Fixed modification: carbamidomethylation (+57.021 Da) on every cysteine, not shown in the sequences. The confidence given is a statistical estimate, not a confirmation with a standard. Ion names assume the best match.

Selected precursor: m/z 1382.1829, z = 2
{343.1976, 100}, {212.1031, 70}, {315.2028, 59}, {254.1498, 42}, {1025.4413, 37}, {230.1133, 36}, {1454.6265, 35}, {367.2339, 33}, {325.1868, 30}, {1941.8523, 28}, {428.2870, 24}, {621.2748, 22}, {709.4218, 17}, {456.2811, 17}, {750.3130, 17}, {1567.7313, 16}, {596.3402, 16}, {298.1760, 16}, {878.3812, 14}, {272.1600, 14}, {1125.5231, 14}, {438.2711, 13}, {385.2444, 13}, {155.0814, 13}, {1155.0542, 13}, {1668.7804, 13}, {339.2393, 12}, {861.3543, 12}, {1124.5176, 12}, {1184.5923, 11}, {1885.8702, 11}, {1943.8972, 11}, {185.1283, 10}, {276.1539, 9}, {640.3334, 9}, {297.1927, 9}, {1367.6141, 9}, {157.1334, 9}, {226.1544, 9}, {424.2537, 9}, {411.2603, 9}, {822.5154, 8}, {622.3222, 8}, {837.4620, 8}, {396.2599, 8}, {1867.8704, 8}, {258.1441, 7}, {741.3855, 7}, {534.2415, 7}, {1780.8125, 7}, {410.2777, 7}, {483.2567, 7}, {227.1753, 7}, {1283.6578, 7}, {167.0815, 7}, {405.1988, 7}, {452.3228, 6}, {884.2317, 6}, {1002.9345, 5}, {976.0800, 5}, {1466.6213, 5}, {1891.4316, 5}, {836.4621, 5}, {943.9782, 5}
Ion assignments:
internal PG: 155.0814
internal AI-CO: 157.1334
internal AI: 185.1283
b3-H2O: 212.1031
internal IL: 227.1753
b3: 230.1133
internal PGV: 254.1498
y2-H2O: 258.1441
internal SAI: 272.1600
y2: 276.1539
a4: 315.2028
b4-H2O: 325.1868
b4: 343.1976
internal LPGV: 367.2339
internal SAIL: 385.2444
y3: 405.1988
internal PGVLG: 424.2537
a5: 428.2870
b5-H2O: 438.2711
b5: 456.2811
y4: 534.2415
y5: 621.2748
b8: 709.4218
y6: 750.3130
b9: 822.5154
y7-NH3: 861.3543
y7: 878.3812
y8: 1025.4413
y9: 1124.5176
y9 isotope: 1125.5231
y11: 1367.6141
y12: 1454.6265
y13: 1567.7313
y14: 1668.7804
y17: 1941.8523
Plausible peptides:
* ASAILPGVLGSETLSNEVFQESEEEK - 99%
Modified residues: none
Molecular formula: C119H191N29O46
Bonds covered: 17 of 25
Protein: Protein Niban 1 (NIBAN1, Q9BZQ8)
Residues: 601-626
Organism: Homo sapiens
Observed mass: 2762.351 Da

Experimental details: Organism of origin: Homo sapiens. The peptides result from digestion with trypsin. The fragmentation method was HCD.